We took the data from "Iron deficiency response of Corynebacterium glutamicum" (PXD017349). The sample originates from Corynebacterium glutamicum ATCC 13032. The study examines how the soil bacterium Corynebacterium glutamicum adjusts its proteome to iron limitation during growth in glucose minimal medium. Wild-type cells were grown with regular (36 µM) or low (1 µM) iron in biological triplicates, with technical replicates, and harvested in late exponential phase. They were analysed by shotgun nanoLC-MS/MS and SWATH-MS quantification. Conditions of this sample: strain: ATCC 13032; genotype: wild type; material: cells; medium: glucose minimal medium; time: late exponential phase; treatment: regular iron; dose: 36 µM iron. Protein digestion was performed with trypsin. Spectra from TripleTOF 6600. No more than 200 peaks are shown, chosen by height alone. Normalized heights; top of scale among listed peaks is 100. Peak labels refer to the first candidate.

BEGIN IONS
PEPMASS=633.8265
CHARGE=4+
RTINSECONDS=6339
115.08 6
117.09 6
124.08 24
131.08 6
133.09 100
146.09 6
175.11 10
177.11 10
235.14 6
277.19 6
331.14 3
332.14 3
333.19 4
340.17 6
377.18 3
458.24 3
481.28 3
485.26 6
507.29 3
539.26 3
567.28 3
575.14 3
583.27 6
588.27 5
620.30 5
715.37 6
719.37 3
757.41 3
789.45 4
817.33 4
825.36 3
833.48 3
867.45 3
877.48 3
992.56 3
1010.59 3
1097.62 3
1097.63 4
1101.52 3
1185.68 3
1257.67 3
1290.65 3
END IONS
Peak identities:
333.19  y3 +ASR
620.30  y6 +SAE
719.37  y7 +V
1290.65  y12
583.27  b6
Ranking: {"KGDNAPMSQISLVLEETVSAEASR": "possible"}